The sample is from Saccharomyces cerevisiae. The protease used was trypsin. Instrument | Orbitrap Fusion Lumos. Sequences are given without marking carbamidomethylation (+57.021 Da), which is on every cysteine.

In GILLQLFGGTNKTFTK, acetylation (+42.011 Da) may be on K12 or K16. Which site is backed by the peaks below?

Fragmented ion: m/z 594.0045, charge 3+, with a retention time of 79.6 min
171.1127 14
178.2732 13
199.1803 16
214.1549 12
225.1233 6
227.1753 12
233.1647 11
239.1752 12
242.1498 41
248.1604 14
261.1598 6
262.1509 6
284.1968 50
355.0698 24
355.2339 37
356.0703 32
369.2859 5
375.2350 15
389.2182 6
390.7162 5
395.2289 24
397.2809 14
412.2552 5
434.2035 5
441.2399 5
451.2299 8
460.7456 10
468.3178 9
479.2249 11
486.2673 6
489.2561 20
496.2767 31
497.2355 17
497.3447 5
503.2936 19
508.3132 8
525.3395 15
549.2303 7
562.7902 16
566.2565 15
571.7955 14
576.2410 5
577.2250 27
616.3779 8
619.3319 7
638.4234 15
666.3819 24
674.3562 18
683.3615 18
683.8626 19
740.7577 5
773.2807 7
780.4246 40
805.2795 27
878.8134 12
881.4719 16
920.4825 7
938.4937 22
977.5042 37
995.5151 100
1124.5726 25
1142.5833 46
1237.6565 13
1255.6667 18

On the basis of y2 at 248.1604, y3 at 395.2289 and y4 at 496.2767, the site that fits is K12, not K16. Modified at K12: GILLQLFGGTNK[+42.0106]TFTK.

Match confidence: 90%
Fragment ions: 171.1127: b2; 199.1803: int IL-CO; 214.1549: int LQ-CO; 227.1753: int IL; 233.1647: int LF-CO; 242.1498: int LQ; 248.1604: y2; 261.1598: int LF; 284.1968: b3; 355.2339: int LLQ; 369.2859: a4; 389.2182: int QLF; 390.7162: y6²⁺; 395.2289: y3; 397.2809: b4; 441.2399: y7²⁺; 460.7456: y8-H2O²⁺; 468.3178: int ILLQ; 489.2561: y9-H2O²⁺; 496.2767: y4; 497.3447: a5; 508.3132: b5-NH3; 525.3395: b5; 562.7902: y10-H2O²⁺; 571.7955: y10²⁺; 619.3319: y11-H2O²⁺; 638.4234: b6; 666.3819: y5; 683.3615: y12-H2O²⁺; 683.8626: y12-H2O²⁺+i; 780.4246: y6; 881.4719: y7; 920.4825: y8-H2O; 938.4937: y8; 977.5042: y9-H2O; 995.5151: y9; 1124.5726: y10-H2O; 1142.5833: y10; 1237.6565: y11-H2O; 1255.6667: y11